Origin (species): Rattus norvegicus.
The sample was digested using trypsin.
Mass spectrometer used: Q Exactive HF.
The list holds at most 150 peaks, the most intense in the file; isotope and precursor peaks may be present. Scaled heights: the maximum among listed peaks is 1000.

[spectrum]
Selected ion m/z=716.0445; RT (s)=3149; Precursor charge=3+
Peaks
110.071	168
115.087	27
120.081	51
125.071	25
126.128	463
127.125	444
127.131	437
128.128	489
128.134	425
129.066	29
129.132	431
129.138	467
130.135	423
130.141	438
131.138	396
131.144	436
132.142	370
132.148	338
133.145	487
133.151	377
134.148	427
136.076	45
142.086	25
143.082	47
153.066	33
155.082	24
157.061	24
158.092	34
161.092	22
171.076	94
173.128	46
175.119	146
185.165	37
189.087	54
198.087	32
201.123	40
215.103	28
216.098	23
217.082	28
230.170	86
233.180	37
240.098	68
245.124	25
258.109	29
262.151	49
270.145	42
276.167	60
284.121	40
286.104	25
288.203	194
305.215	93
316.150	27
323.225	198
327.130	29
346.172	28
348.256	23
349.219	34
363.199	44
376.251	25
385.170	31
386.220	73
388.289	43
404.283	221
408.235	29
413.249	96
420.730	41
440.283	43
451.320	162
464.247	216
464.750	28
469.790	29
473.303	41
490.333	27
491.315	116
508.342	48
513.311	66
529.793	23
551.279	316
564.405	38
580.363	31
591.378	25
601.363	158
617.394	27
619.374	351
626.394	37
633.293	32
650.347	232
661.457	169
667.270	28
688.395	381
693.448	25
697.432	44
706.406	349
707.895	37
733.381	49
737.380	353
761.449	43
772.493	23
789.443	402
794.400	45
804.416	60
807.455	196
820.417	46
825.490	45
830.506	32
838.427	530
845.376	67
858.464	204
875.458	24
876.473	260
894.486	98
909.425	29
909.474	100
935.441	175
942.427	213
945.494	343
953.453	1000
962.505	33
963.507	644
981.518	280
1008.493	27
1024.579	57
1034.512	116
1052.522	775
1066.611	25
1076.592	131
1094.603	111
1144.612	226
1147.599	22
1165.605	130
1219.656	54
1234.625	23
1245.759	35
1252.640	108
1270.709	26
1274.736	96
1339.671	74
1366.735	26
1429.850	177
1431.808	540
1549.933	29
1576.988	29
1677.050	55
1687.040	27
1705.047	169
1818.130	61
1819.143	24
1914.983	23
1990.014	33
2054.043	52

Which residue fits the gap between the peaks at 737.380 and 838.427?
The residue matching the gap of 101.047 is threonine (T), residue mass 101.048.

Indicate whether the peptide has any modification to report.
Yes. To be listed: a TMTpro tag on the N-terminus.

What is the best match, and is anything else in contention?
[TMTpro]-VSQSTSSLVDTSVSTTSR
Chance of being right: 0.99

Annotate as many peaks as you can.
126.13: reporter, 127.13: reporter, 127.13: reporter, 128.13: reporter, 128.13: reporter, 129.13: reporter, 129.14: reporter, 130.14: reporter, 130.14: reporter, 131.14: reporter, 131.14: reporter, 132.14: reporter, 132.15: reporter, 133.15: reporter, 133.15: reporter, 134.15: reporter, 158.09: y(1)-NH3, 161.09: int. ST-CO, 171.08: int. ST-H2O, 173.13: int. SL-CO, 175.12: y(1), 189.09: int. ST, 198.09: int. SQ-H2O, 201.12: int. SL, 215.10: int. VD, 216.10: int. SQ, 217.08: int. DT, 245.12: y(2)-NH3, 262.15: y(2), 305.22: tag ion, 316.15: int. VDT, 346.17: y(3)-NH3, 363.20: y(3), 404.28: b(1), 464.25: y(4), 473.30: b(2)-H2O, 491.32: b(2), 551.28: y(5), 591.38: a(3), 601.36: b(3)-H2O, 619.37: b(3), 650.35: y(6), 688.40: b(4)-H2O, 706.41: b(4), 737.38: y(7), 789.44: b(5)-H2O, 807.46: b(5), 820.42: y(8)-H2O, 838.43: y(8), 876.47: b(6)-H2O, 894.49: b(6), 935.44: y(9)-H2O, 953.45: y(9), 963.51: b(7)-H2O, 981.52: b(7), 1034.51: y(10)-H2O, 1052.52: y(10), 1066.61: a(8), 1076.59: b(8)-H2O, 1094.60: b(8), 1147.60: y(11)-H2O, 1165.61: y(11), 1234.63: y(12)-H2O, 1252.64: y(12), 1339.67: y(13)

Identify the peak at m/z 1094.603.
m/z 1094.603: b(8), the first 8 residues (VSQSTSSL), charge 1+.

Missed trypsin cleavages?
Count: 0.